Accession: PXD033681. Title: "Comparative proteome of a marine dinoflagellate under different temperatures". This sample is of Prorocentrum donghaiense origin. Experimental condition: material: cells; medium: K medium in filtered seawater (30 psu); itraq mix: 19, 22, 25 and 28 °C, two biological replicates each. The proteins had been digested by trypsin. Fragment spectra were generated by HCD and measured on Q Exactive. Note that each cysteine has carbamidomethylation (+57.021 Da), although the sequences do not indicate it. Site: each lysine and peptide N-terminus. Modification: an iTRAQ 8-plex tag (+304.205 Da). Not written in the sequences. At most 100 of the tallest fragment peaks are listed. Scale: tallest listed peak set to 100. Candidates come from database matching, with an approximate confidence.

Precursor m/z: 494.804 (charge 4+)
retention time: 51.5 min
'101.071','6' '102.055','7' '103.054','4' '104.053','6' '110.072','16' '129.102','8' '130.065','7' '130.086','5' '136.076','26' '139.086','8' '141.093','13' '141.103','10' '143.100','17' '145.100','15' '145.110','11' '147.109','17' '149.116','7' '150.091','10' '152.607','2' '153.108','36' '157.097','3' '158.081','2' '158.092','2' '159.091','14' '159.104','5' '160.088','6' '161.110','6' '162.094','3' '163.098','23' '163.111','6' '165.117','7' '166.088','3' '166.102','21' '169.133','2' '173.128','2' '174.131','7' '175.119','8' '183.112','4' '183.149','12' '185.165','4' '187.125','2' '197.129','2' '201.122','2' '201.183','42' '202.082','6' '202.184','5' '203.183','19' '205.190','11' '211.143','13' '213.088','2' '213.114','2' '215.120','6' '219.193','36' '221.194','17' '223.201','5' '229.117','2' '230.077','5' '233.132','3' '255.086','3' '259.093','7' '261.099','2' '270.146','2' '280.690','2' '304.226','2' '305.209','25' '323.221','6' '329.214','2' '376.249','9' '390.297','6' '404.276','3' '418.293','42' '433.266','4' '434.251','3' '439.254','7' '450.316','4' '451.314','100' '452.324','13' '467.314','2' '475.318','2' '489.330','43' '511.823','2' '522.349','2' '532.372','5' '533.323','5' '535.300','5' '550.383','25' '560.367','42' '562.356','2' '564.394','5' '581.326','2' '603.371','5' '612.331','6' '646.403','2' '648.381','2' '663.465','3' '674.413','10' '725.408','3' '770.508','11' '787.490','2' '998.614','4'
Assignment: IAAPLIDNSNLVK (prob. 0.99)
Calculated monoisotopic mass: 1975.1927 Da
Matched intensity: 32%
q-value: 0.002
Measured neutral mass: 1975.187 Da
Explained peaks: whole tag = 305.21 | a1 = 390.30 | b1 = 418.29 | int. PLID = 439.25 | y1 = 451.31 | b2 = 489.33 | a3 = 532.37 | y2 = 550.38 | b3 = 560.37 | y3 = 663.47 | b5 = 770.51 | b7 = 998.61